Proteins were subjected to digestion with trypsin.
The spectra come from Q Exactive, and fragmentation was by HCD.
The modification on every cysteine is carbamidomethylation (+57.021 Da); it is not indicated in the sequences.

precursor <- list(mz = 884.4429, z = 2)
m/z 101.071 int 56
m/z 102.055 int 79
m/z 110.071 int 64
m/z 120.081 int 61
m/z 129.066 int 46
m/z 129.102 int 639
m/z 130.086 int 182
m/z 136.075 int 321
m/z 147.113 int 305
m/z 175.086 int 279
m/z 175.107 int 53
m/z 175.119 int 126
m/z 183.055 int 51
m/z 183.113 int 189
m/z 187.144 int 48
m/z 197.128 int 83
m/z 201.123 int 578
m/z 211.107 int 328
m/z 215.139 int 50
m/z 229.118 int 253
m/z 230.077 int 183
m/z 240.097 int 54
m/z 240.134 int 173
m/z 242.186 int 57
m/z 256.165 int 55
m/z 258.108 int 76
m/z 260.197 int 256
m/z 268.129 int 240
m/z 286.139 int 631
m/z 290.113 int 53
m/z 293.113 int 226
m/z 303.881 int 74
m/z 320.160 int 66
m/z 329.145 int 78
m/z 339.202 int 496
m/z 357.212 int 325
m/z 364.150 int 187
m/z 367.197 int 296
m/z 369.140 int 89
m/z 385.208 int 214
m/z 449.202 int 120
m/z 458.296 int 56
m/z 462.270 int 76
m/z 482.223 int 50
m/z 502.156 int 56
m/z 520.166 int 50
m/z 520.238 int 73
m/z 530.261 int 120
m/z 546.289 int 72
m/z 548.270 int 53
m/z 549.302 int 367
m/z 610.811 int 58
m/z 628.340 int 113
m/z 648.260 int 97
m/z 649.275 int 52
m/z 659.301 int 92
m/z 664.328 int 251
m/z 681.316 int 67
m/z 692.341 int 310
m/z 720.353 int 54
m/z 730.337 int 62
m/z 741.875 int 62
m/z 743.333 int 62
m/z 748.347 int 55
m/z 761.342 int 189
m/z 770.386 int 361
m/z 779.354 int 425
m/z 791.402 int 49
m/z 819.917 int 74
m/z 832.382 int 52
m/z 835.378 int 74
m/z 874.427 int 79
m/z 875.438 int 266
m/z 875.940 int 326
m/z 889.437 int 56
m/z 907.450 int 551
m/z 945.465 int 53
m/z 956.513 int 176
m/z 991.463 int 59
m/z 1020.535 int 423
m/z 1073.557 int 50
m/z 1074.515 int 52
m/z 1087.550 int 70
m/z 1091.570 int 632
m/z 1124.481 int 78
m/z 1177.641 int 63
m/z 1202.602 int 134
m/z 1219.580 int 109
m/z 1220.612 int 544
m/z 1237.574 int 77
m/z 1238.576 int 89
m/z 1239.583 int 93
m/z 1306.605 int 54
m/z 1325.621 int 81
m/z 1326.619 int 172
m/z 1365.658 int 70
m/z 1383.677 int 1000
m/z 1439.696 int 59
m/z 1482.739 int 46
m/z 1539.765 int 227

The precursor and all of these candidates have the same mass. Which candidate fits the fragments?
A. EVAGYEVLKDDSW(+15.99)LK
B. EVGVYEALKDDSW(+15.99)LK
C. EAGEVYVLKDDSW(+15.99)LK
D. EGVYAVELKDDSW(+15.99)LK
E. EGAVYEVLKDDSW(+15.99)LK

B, that is, EVGVYEALKDDSW(+15.99)LK.

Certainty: fairly high, 90%
Matched peaks: a1 at 102.055 | y1-H2O at 129.102 | y1-NH3 at 130.086 | immonium Y at 136.075 | y1 at 147.113 | a2 at 201.123 | b2-H2O at 211.107 | b2 at 229.118 | y2-H2O at 242.186 | internal-VGV at 256.165 | y2 at 260.197 | b3-H2O at 268.129 | b3 at 286.139 | internal-SW(+15.99) at 290.113 | internal-YE at 293.113 | internal-GVY at 320.160 | a4 at 357.212 | internal-YEA at 364.150 | b4-H2O at 367.197 | b4 at 385.208 | internal-GVYE at 449.202 | y3 at 462.270 | internal-DDSW(+15.99) at 520.166 | b5-H2O at 530.261 | y9++ at 546.289 | b5 at 548.270 | y4 at 549.302 | y10++ at 610.811 | b6-H2O at 659.301 | y5 at 664.328 | y11++ at 692.341 | a7 at 720.353 | b7-H2O at 730.337 | y12++ at 741.875 | b7 at 748.347 | y6-H2O at 761.342 | y13++ at 770.386 | y6 at 779.354 | y14++ at 819.917 | p-H2O++ at 875.438 | p-H2O++ iso1 at 875.940 | y7-H2O at 889.437 | y7 at 907.450 | y8 at 1020.535 | y9-H2O at 1073.557 | y9 at 1091.570 | y10-H2O at 1202.602 | b11 at 1219.580 | y10 at 1220.612 | b12 at 1306.605 | y11-H2O at 1365.658 | y11 at 1383.677 | y12 at 1482.739 | y13 at 1539.765